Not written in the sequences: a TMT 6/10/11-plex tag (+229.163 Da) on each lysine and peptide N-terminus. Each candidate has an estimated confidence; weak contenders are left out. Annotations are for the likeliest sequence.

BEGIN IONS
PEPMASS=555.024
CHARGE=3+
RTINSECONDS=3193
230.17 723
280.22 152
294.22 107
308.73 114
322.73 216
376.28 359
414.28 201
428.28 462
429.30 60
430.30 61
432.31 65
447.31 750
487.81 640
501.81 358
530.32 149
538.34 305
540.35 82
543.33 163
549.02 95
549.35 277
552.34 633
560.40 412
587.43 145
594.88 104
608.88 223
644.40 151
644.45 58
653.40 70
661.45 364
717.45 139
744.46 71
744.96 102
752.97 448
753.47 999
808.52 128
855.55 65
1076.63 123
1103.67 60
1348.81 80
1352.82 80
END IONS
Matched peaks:
376.28	y1 +K
447.31	y2 +A
560.40	y3 +I
661.45	y4 +T
808.52	y5 +F
1076.63	y8 +GPN
587.43	b1 +K
294.22	b1²⁺
644.45	b2 +G
322.73	b2²⁺
855.55	b4 +PN
428.28	b4²⁺
501.81	b5²⁺ +F
1103.67	b6 +T
552.34	b6²⁺
608.88	b7²⁺ +I
644.40	b8²⁺ +A
429.30	y2-H2O
543.33	b6-H2O²⁺
549.02	p-H2O³⁺
549.35	p-NH3³⁺
230.17	whole tag
Ranked matches:
#1 KGPNFTIAK (firm, 99%)
Mods: only the fixed ones
Formula: C69[13C]12H134N15[15N]3O18
Share of listed intensity explained: 61%
Bonds covered: 7 of 8
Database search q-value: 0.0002
Neutral mass: 1662.050 Da

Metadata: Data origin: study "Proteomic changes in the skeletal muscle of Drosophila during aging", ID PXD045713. Taxonomy: Drosophila melanogaster. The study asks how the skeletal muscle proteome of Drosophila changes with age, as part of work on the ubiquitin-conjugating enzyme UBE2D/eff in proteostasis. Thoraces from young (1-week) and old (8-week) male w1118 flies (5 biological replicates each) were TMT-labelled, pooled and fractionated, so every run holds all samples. Sample details: run type: fraction series; strain: w1118; material: thorax (skeletal muscle), male; mixed conditions: age 1 week and 8 weeks; fraction: 13. Protease used: trypsin. Instrument = Orbitrap Fusion; fragmentation = HCD.